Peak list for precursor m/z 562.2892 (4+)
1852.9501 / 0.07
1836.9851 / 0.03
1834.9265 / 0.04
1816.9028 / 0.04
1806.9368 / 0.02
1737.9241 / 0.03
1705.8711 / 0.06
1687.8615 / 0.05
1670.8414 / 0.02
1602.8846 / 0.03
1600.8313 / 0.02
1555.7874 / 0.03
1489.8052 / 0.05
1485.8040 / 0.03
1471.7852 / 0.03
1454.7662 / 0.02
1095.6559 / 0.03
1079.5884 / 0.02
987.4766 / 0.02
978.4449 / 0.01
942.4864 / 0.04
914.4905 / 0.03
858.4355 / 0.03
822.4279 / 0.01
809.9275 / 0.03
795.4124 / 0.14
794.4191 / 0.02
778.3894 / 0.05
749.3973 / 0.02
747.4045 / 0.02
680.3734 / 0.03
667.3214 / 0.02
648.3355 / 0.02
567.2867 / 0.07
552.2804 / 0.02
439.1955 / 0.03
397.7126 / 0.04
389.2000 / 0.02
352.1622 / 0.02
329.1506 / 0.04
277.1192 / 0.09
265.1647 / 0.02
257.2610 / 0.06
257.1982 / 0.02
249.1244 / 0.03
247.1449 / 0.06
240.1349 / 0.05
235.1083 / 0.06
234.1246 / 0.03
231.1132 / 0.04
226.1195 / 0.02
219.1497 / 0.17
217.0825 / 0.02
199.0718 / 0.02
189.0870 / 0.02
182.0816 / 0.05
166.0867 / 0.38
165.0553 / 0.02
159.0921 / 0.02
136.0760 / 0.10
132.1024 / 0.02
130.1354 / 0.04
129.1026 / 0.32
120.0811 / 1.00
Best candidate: VFEKKDKNEDKKIDFSEF
Probability correct: 0.90
Modified residues: none; Backbone bonds with an ion: 5 of 17
Marked peaks: 120.0811 -> F immonium, 166.0867 -> y1, 189.0870 -> internal SE-CO, 199.0718 -> internal SE-H2O, 217.0825 -> internal SE, 219.1497 -> a2, 235.1083 -> internal FS, 247.1449 -> b2, 257.1982 -> internal KK, 277.1192 -> y2-H2O, 747.4045 -> b6, 1471.7852 -> b12-H2O, 1489.8052 -> b12, 1602.8846 -> b13, 1852.9501 -> y15-H2O

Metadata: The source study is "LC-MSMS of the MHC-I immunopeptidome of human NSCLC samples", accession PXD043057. In terms of species, the sample is from Homo sapiens. Conditions of this sample: material: lung tumor tissue; clinical group: non-small cell lung carcinoma; extract: MHC class I immunoprecipitation (W6/32), eluted peptides. The peptides were not produced by a protease digestion step. Acquisition instrument: orbitrap.